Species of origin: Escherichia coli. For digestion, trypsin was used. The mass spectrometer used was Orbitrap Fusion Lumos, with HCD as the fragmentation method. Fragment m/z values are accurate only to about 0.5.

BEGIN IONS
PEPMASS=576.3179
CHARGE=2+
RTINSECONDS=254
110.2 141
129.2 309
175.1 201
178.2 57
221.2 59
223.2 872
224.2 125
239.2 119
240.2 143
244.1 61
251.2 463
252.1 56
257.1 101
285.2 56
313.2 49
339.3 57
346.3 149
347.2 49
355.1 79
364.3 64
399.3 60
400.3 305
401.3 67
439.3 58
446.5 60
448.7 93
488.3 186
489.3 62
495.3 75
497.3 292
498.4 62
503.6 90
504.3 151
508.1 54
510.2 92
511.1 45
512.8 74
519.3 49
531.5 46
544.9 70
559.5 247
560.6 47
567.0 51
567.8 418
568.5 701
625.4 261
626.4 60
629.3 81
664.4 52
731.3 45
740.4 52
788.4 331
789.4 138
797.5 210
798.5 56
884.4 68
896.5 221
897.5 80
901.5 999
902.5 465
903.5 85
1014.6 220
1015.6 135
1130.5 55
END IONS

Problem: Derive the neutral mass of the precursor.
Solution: It comes to 1150.621 Da, via (m/z − 1.00728) × 2.

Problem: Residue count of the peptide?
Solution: Length: 10 residues.

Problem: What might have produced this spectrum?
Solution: HIIGQDNAKR - confident, 99%

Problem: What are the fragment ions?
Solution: 175.1 is y1; 223.2 is a2; 251.2 is b2; 285.2 is y2-H2O; 346.3 is b3-H2O; 364.3 is b3; 488.3 is y4; 489.3 is y4 isotope; 664.4 is b6; 731.3 is y6; 788.4 is y7; 789.4 is y7 isotope; 884.4 is y8-NH3; 901.5 is y8; 902.5 is y8 isotope; 1014.6 is y9; 1015.6 is y9 isotope